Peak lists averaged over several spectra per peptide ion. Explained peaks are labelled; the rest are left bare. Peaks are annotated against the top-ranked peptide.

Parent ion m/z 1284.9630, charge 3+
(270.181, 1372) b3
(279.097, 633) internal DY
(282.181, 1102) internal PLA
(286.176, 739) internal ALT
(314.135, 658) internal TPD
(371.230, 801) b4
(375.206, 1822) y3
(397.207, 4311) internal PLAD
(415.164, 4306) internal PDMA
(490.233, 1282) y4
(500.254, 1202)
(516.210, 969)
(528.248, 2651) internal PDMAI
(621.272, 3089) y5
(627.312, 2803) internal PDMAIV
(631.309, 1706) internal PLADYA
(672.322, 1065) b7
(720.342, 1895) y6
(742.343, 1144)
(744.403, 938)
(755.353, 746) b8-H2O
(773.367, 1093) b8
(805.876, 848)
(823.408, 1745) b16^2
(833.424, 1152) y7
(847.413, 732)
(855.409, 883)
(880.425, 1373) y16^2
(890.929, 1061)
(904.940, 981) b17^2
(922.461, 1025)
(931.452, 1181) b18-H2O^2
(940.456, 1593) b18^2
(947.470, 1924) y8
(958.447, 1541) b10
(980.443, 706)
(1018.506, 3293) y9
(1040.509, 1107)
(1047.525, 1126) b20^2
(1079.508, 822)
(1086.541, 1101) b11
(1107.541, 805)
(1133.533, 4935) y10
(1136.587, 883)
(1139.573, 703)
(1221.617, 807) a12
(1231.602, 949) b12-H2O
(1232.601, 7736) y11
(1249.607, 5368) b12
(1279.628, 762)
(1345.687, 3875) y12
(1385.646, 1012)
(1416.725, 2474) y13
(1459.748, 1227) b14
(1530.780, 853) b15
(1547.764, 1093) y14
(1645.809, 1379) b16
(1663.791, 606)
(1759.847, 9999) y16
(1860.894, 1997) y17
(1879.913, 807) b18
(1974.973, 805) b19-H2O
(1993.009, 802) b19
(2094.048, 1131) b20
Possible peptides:
1. AVVTDDATGQKYPLADYALTPDMAIVDANLVMDMPK, 99%
Modified residues: none; Chemical formula: C169H270N40O56S3; Monoisotopic mass: 3851.8672 Da; Bonds covered: 26 of 35; From protein: Bifunctional aldehyde-alcohol dehydrogenase AdhE (adhE, P0A9Q7); Species: Escherichia coli; Stretches of unproven order: A1-V3, D5-A7, G9-Q10, P13-L14, P21-D22, M34-K36

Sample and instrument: The analysed material came from Escherichia coli. Peptides were fragmented with HCD.